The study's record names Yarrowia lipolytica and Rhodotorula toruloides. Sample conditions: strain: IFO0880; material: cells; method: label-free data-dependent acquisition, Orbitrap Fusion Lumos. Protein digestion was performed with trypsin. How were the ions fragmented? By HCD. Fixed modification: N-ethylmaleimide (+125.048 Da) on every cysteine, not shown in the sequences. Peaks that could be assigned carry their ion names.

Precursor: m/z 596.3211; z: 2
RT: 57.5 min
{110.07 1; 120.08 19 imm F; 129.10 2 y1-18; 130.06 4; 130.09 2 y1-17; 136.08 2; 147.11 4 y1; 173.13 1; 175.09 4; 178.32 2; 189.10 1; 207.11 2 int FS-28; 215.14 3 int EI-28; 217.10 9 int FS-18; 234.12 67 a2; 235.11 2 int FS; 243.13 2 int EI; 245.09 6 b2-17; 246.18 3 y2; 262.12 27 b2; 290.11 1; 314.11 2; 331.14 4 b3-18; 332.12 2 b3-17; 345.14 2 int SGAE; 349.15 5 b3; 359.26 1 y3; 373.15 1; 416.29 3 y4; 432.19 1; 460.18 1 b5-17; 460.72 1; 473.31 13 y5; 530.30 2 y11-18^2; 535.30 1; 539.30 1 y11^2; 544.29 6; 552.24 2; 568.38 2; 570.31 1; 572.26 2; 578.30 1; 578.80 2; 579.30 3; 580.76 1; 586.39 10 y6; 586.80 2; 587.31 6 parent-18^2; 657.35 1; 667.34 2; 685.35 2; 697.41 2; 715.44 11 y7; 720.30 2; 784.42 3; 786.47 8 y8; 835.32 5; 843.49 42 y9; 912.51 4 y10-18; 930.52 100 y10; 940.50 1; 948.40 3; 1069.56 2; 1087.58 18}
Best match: NFSGAEIGGLVK, probability 0.99
Molecular formula: C53H86N14O17
Monoisotopic mass: 1190.6295 Da
Mass error: -1.6 ppm
Intensity explained: 81%
Precursor neutral mass: 1190.628 Da